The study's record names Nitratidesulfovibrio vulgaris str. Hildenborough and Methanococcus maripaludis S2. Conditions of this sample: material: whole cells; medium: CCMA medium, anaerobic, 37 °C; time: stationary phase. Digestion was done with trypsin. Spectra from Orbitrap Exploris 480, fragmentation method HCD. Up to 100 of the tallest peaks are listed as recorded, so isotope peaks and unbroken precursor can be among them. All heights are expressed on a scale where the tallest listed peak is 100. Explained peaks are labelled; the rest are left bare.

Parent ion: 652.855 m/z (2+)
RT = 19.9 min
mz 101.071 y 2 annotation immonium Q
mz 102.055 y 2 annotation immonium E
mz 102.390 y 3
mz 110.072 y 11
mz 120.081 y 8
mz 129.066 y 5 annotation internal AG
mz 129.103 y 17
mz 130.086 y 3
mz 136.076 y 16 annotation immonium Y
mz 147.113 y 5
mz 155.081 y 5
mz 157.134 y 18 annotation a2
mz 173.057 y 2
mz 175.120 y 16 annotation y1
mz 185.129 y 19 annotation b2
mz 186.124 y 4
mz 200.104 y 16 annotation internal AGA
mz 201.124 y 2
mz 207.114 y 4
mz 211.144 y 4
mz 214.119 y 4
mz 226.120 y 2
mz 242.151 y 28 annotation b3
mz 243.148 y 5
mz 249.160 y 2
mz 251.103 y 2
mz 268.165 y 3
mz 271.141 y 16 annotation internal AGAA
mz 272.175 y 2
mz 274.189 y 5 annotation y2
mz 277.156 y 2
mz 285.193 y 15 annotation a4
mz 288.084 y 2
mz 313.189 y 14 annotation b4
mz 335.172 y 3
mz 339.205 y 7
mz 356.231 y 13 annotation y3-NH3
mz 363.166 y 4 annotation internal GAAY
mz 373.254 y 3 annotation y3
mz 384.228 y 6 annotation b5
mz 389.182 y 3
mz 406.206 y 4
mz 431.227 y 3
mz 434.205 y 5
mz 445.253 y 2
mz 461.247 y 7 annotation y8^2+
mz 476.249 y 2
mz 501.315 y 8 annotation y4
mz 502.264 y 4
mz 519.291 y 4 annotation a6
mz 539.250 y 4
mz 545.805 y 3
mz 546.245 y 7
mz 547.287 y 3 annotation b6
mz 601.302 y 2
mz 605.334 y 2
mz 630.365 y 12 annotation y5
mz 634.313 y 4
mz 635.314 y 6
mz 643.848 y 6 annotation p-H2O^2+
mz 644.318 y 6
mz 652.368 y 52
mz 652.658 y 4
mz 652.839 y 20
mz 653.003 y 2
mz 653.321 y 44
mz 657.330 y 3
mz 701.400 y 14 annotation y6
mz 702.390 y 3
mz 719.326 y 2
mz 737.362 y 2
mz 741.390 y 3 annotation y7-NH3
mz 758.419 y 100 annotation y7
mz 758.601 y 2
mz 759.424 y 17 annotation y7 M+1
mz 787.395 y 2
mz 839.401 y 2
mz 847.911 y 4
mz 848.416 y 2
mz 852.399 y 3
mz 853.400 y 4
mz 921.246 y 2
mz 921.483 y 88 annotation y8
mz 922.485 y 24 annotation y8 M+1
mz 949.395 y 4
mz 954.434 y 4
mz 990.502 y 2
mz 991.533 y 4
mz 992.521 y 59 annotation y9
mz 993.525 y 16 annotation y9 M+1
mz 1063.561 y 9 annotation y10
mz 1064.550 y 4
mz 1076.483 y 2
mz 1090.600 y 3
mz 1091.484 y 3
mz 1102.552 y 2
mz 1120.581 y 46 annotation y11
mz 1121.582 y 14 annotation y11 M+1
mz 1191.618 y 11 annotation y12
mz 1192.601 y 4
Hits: {"LAGAAYGAEQVVR": "confident"}
PTMs: none; Molecular formula: C57H93N17O18; Matched intensity: 65%; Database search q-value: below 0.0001; Protein's organism: Nitratidesulfovibrio vulgaris